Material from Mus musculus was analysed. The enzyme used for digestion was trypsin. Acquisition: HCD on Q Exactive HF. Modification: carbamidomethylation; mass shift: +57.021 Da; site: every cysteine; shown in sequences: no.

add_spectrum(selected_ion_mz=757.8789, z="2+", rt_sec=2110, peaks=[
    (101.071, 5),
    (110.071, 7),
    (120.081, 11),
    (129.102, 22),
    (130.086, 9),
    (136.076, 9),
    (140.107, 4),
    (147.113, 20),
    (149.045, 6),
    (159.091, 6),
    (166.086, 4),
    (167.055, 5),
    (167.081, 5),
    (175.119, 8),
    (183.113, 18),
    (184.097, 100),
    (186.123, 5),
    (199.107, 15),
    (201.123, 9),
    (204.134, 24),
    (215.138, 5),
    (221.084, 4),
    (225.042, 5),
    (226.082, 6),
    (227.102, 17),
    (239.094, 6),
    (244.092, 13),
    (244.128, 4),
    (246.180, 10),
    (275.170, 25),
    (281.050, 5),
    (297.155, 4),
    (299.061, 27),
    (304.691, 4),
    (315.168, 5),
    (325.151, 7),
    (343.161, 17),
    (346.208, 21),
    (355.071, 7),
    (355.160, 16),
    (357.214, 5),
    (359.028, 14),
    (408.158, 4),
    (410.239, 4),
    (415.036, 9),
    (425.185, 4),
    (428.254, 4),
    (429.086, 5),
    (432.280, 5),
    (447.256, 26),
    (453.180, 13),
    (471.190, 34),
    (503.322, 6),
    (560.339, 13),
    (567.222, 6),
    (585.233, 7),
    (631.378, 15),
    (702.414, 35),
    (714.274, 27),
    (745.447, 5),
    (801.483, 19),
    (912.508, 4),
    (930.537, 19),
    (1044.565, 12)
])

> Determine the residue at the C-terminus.
Lysine, i.e. K.

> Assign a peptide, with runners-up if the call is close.
[Gln->pyro-Glu]-QMK[Succinyl]NEVAALTAAGK
How sure: 0.99

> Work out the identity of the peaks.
{"immonium Q": 101.07, "y1-H2O+": 129.10, "y1-NH3+": 130.09, "y1+": 147.11, "y2-H2O+": 186.12, "y2+": 204.13, "LT internal": 215.14, "NE-H2O internal": 226.08, "NE internal": 244.09, "TAA internal": 244.13, "y3+": 275.17, "K[Succinyl]N-CO internal": 315.17, "K[Succinyl]N internal": 343.16, "y4+": 346.21, "AALT internal": 357.21, "y5+": 447.26, "b3-H2O+": 453.18, "b3+": 471.19, "y6+": 560.34, "b4-H2O+": 567.22, "b4+": 585.23, "y7+": 631.38, "y8+": 702.41, "b5+": 714.27, "y9+": 801.48, "y10-H2O+": 912.51, "y11+": 1044.57}

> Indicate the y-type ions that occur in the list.
y1, y2, y3, y4, y5, y6, y7, y8, y9 and y11.

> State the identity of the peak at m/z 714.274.
Peak at m/z 714.274, assigned b5+: the first 5 residues (QMKNE), charge 1+.

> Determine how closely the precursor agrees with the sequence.
By calculation the m/z is 757.8796, which means an error of -0.9 ppm.

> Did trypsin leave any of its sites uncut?
Zero missed sites.